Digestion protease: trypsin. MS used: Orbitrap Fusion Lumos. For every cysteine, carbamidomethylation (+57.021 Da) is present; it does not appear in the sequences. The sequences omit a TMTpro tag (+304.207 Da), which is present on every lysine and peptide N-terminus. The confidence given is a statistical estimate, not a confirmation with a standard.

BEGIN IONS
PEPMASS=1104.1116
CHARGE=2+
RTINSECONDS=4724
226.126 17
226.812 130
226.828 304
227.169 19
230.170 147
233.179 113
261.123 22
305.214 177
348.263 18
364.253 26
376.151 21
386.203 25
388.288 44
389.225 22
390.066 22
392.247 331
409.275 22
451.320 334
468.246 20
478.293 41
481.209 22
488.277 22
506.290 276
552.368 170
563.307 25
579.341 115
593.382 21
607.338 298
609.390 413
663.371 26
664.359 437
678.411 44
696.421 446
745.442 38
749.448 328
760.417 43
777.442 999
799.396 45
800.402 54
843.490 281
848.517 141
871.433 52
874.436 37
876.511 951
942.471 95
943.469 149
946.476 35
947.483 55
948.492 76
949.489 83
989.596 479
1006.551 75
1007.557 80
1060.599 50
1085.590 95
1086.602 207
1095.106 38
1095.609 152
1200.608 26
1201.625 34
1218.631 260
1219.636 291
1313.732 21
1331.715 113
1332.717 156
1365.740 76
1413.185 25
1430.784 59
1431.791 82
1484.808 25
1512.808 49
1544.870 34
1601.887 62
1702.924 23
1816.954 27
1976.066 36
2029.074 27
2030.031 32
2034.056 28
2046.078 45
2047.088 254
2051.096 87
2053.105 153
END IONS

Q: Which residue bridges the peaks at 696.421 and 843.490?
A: The observed gap, 147.069, agrees with the residue mass of phenylalanine (F), 147.068.

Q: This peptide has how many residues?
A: 15 amino acid residues.

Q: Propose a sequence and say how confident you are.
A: SNTGLVIDPYFSGTK, near certain, 99%

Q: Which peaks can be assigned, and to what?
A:
| m/z | ion |
|---|---|
| 261.12 | internal PY |
| 305.21 | cleaved tag |
| 364.25 | a_1+ |
| 376.15 | internal DPY |
| 386.20 | internal NTGL |
| 392.25 | b_1+ |
| 451.32 | y_1+ |
| 478.29 | a_2+ |
| 488.28 | b_2-H2O+ |
| 506.29 | b_2+ |
| 552.37 | y_2+ |
| 579.34 | a_3+ |
| 607.34 | b_3+ |
| 609.39 | y_3+ |
| 664.36 | b_4+ |
| 678.41 | y_4-H2O+ |
| 696.42 | y_4+ |
| 749.45 | a_5+ |
| 760.42 | b_5-NH3+ |
| 777.44 | b_5+ |
| 843.49 | y_5+ |
| 848.52 | a_6+ |
| 876.51 | b_6+ |
| 989.60 | b_7+ |
| 1006.55 | y_6+ |
| 1007.56 | y_6+ M+1 |
| 1085.59 | y_7-H2O+ |
| 1086.60 | b_8-H2O+ |
| 1095.11 | precursor-H2O++ |
| 1095.61 | precursor-NH3++ |
| 1218.63 | y_8+ |
| 1219.64 | y_8+ M+1 |
| 1331.72 | y_9+ |
| 1332.72 | y_9+ M+1 |
| 1430.78 | y_10+ |
| 1431.79 | y_10+ M+1 |

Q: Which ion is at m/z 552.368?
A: m/z 552.368 is identified as y_2+, representing the last 2 residues (TK), charge 1+.

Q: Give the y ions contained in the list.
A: y1, y2, y3, y4, y5, y6, y8, y9 and y10.

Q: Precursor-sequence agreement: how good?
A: theoretical_mz=1104.1138; error=-2.0 ppm.

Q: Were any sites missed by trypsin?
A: No.